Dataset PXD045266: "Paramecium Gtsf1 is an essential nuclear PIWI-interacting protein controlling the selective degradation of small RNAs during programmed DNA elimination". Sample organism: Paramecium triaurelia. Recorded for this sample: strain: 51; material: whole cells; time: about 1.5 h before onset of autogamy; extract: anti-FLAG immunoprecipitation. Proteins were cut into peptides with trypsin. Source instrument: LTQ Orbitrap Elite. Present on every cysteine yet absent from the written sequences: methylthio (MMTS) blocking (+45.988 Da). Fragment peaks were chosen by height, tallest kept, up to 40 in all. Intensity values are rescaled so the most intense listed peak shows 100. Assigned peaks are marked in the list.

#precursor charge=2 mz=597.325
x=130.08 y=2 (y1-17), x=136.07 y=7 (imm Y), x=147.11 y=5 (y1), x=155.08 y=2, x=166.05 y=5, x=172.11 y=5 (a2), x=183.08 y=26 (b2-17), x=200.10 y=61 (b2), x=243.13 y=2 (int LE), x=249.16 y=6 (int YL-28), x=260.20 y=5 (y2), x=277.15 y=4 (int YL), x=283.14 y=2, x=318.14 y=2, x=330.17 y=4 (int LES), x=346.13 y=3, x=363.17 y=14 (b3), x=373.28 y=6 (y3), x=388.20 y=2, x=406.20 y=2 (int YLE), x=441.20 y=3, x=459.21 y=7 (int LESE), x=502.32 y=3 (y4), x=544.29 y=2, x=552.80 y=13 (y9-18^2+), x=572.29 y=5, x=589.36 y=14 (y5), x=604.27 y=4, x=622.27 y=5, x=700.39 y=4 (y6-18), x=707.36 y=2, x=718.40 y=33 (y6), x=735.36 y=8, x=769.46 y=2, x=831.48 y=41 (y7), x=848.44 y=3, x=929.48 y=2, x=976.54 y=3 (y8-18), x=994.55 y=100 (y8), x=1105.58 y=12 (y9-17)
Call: AQYLESELIK (firm)
Elemental formula: C54H88N12O18; Calculated mass: 1192.6340 Da; Measured neutral mass: 1192.635 Da; Order not shown by the fragments: A1-Q2